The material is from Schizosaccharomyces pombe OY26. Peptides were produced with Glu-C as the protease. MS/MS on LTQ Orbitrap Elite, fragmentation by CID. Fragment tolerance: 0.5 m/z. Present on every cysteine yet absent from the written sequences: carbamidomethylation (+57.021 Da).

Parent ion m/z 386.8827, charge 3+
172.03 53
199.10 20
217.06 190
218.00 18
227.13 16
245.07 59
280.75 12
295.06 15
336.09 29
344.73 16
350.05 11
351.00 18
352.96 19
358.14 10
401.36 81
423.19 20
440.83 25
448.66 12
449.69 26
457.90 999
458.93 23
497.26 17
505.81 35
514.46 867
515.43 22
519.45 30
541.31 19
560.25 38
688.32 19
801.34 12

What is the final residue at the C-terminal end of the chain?
E = glutamate.

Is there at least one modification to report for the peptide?
No, there is none to report.

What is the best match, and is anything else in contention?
{"MLILQHKFE": "99%"}

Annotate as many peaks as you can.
[(217.06, "a2"), (245.07, "b2"), (401.36, "y6(2+)"), (423.19, "y3"), (457.90, "y7(2+)"), (514.46, "y8(2+)"), (560.25, "y4"), (688.32, "y5")]

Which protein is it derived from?
Saccharopine dehydrogenase [NADP(+), L-glutamate-forming] (lys9, O59711), residues 359 to 367.

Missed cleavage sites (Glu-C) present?
No.